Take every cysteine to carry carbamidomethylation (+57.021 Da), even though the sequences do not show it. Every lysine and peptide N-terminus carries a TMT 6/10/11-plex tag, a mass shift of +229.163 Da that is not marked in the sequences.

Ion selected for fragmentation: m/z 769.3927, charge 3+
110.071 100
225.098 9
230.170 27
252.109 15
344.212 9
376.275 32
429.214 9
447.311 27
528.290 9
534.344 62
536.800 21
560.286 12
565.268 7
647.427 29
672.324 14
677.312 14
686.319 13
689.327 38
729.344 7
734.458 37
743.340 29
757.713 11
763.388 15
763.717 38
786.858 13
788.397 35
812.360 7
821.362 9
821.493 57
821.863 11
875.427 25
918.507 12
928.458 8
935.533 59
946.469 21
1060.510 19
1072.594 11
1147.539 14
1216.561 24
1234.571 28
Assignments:
immonium H 110.071
int SH 225.098
cleaved tag 230.170
int HN 252.109
b1 344.212
y1 376.275
y2 447.311
y8-NH3^2 528.290
y3 534.344
y8^2 536.800
b3 560.286
y4 647.427
b11-H2O^2 677.312
b11^2 686.319
b4 689.327
y5 734.458
b12^2 743.340
precursor-H2O^3 763.388
precursor-NH3^3 763.717
b13^2 786.858
b5 788.397
b14-H2O^2 821.362
y6 821.493
b14-NH3^2 821.863
b6 875.427
y7-NH3 918.507
b7-H2O 928.458
y7 935.533
b7 946.469
b8 1060.510
y8 1072.594
b9 1147.539
b10-H2O 1216.561
b10 1234.571
Proposed sequence: NSEEVSANSSHNSSLSAK
Probability correct: 99%
Modified residues: only the fixed ones; Precursor error: +0.5 ppm; Share of listed intensity explained: 94%; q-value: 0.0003; Neutral mass: 2305.156 Da

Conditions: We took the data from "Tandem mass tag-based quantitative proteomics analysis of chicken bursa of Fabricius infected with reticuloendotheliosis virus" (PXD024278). The sample was obtained from Gallus gallus. Conditions of this sample: strain: specific-pathogen-free chicken; material: bursa of Fabricius; fraction: 5. Proteins were proteolysed with trypsin. Setup: Q Exactive Plus, HCD.